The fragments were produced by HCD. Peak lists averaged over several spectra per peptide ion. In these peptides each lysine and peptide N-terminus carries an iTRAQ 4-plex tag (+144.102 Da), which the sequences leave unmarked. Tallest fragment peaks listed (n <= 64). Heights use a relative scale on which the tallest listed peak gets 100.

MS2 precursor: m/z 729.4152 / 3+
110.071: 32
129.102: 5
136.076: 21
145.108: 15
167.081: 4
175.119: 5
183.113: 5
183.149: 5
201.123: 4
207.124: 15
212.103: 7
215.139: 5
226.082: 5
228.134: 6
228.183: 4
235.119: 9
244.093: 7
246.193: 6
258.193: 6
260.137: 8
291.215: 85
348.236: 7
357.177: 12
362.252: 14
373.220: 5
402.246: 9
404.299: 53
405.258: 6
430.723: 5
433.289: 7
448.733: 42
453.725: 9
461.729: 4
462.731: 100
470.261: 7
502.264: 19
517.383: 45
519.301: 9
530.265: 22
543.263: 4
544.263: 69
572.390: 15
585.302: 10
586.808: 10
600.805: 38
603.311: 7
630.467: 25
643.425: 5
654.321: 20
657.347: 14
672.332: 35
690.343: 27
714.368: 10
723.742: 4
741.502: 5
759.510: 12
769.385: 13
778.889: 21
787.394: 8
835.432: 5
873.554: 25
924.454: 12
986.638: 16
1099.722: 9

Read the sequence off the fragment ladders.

For the precursor at m/z 729.4152 in charge state 3+, the neutral mass is 2185.224 Da.

Reading the y ions from the C-terminus, with water plus a proton (19.018) as the start:
y1 291.215: +272.197 = K(+144.10)
y2 404.299: +113.084 = L/I
y3 517.383: +113.084 = L/I
y4 630.467: +113.084 = L/I
y5 759.510: +129.043 = E
y6 873.554: +114.044 = N
y7 986.638: +113.084 = L/I
y8 1099.722: +113.084 = L/I
Difference between MH+ and the last y ion: 1086.51 = a gap that this step does not resolve

We read the b series from the N-terminus, starting from a proton (1.007):
b1 260.137: +259.130 = D with the terminal +144.10
b2 373.220: +113.083 = L/I
b3 502.264: +129.044 = E
b4 603.311: +101.047 = T
b5 690.343: +87.032 = S
b6 787.394: +97.051 = P
b7 924.454: +137.060 = H

The complement of y 1099.722 lies 163.06 from b 924.454: Y

The match is the peptide DLETSPHYLLNEILIK. Its calculated mass is 2185.224 Da. Note that the steps do not separate L from I.

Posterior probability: 99%
Ion assignments: 291.215 = y1, 404.299 = y2, 517.383 = y3, 630.467 = y4, 759.510 = y5, 873.554 = y6, 986.638 = y7, 1099.722 = y8, 260.137 = b1, 373.220 = b2, 502.264 = b3, 603.311 = b4, 690.343 = b5, 787.394 = b6, 924.454 = b7, 462.731 = b7++, 544.263 = b8++, 600.805 = b9++, 657.347 = b10++, 714.368 = b11++, 778.889 = b12++, 835.432 = b13++, 741.502 = y5-H2O, 585.302 = b4-H2O, 672.332 = b5-H2O, 769.385 = b6-H2O, 453.725 = b7-H2O++, 723.742 = precursor-NH3+++, 207.124 = internal PH-CO, 226.082 = internal NE-H2O, 228.134 = internal LN, 235.119 = internal PH, 244.093 = internal NE, 357.177 = internal LNE, 470.261 = internal LLNE, 110.071 = imm. H, 136.076 = imm. Y, 145.108 = intact tag